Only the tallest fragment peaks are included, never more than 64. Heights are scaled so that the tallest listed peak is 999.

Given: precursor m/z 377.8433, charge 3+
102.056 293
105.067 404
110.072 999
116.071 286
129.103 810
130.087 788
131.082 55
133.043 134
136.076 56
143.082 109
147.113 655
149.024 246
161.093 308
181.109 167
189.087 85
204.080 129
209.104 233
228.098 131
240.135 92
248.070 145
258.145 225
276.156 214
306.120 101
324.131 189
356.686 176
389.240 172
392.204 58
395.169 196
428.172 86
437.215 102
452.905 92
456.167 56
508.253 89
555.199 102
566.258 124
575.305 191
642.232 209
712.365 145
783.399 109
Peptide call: TSC(+57.02)AHADLEK
Assignment confidence: 99%
Elemental formula: C45H74N14O18S; Monoisotopic mass: 1130.5026 Da; Mass error: +4.8 ppm; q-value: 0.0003; Source protein: Complement C5 (C5, A0A9L0RMF3); Position in protein: 1604-1613; Species: Equus caballus; Precursor neutral mass: 1130.508 Da; Stretches of unproven order: T1-S2, A6-D7
Fragment annotation:
102.056 293 imm. E
105.067 404 ?
110.072 999 imm. H
116.071 286 ?
129.103 810 y1-H2O
130.087 788 y1-NH3
131.082 55 ?
133.043 134 imm. C(cam)
136.076 56 ?
143.082 109 ?
147.113 655 y1
149.024 246 ?
161.093 308 a2
181.109 167 int(AH-CO)
189.087 85 b2
204.080 129 ?
209.104 233 int(AH)
228.098 131 ?
240.135 92 ?
248.070 145 int(SC(+57.02))
258.145 225 y2-H2O
276.156 214 y2
306.120 101 ?
324.131 189 int(HAD)
356.686 176 y6 2+
389.240 172 y3
392.204 58 y7 2+
395.169 196 int(AHAD)
428.172 86 ?
437.215 102 int(HADL)
452.905 92 ?
456.167 56 int(SC(+57.02)AH)
508.253 89 ?
555.199 102 ?
566.258 124 prec 2+
575.305 191 y5
642.232 209 ?
712.365 145 y6
783.399 109 y7

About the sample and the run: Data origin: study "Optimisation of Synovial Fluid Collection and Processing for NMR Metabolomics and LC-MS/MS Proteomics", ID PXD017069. Origin (species): Equus caballus. Methodological study optimising the collection and processing of equine synovial fluid for NMR metabolomics and LC-MS/MS proteomics. The proteomics part tests reproducibility of native synovial fluid digestion versus ProteoMiner bead enrichment, on-bead digestion, and the addition of a Lys-C pre-digestion step before trypsin, with replicate digests. The sample: material: synovial fluid; digestion: Lys-C then trypsin. The digesting enzyme was trypsin. Data were collected on Q Exactive.